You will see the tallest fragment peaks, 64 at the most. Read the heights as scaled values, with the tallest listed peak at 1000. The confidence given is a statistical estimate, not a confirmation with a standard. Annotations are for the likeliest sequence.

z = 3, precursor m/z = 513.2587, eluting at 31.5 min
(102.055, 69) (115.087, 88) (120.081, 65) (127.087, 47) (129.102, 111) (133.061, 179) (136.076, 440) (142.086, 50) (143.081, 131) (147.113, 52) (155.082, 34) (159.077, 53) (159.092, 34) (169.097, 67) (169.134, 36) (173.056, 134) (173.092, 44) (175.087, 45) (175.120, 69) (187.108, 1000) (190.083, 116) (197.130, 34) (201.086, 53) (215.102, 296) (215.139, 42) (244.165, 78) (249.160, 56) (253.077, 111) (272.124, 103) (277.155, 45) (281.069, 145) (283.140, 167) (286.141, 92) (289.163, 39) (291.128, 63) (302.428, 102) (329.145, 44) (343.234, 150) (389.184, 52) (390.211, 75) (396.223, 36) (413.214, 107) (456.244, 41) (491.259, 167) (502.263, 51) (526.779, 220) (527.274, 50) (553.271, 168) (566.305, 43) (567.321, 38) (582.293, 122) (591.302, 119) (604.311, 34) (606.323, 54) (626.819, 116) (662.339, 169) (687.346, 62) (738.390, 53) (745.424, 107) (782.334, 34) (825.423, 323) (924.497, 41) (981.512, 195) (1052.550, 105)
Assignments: {"y1": 175.12, "y3": 289.16, "y4": 390.21, "y5": 553.27, "y6": 738.39, "y7": 825.42, "y7++": 413.21, "y8": 924.50, "y9": 981.51, "y9++": 491.26, "y10": 1052.55, "y10++": 526.78, "y11++": 591.30, "y12++": 626.82, "y13++": 662.34, "b2": 215.10, "b3": 286.14, "y11-H2O++": 582.29, "a2": 187.11, "int(AA-CO)": 115.09, "int(AA)": 143.08, "int(TG)": 159.08, "int(AE-CO)": 173.09, "int(AE)": 201.09, "int(AAE)": 272.12, "int(AEAG)": 329.15, "immonium E": 102.06, "immonium Y": 136.08}
Rank 1: DVAAEAGVSK[+57.0215]YTGGR [90%]
Chemical formula: C64H104N20O24; Monoisotopic mass: 1536.7532 Da; Mass error: +0.7 ppm; Matched intensity: 64%; Bond coverage: 12 of 14; Species: Homo sapiens

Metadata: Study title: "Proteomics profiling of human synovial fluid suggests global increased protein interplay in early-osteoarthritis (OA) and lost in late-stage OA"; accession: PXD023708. Species sampled: Homo sapiens. The peptides result from digestion with trypsin. MS2 spectra: HCD, acquired on Q Exactive HF-X.